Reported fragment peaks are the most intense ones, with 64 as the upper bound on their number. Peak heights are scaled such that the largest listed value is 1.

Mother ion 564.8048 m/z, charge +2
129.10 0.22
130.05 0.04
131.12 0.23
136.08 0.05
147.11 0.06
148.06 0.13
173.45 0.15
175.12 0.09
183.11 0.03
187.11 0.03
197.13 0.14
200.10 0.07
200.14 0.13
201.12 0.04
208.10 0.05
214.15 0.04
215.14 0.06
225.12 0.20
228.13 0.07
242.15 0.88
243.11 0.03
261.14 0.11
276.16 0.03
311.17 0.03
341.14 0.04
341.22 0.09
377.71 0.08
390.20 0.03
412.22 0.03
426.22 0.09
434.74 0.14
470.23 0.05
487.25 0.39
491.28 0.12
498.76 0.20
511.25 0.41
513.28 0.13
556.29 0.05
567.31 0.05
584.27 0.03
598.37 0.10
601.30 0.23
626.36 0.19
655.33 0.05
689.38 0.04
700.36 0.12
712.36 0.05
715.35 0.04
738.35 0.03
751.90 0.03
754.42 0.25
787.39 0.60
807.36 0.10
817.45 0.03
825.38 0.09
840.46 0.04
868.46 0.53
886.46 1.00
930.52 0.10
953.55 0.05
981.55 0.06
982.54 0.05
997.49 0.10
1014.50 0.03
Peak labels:
y1+ +K	147.11
y2+ +E	276.16
y3+ +N	390.20
y4+ +P	487.25
y5+ +N	601.30
y6+ +V	700.36
y7+ +S	787.39
y8+ +V	886.46
b2+ +IQ	242.15
b3+ +V	341.22
y1-H2O+	129.10
y4-NH3+	470.23
y5-NH3+	584.27
y8-H2O+	868.46
y8-H2O++	434.74
y9-NH3+	997.49
y9-H2O++	498.76
b2-NH3+	225.12
a2+	214.15
int. VS	187.11
int. QV-CO	200.14
int. QV	228.13
int. VNP	311.17
int. PNE	341.14
Candidate: IQVSVNPNEK picked at isotope +1 [90%]
Modified residues: none; Theoretical neutral mass: 1126.5982 Da; Measured neutral mass: 1127.595 Da (M+1 peak)
Further peaks fit a co-eluting peptide: VREQIQNIE [z=2] - y1+ 148.06, y2+ 261.14, b4+ 513.28, b5+ 626.36, b6+ 754.42, b8+ 981.55

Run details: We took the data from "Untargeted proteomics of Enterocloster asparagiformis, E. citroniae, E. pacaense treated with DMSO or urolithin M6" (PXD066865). Experimental condition: material: cell lysate; treatment: vehicle (DMSO); time: 4 h. Enzymatic digestion was performed using trypsin. Measurements were performed with Orbitrap Fusion as the instrument.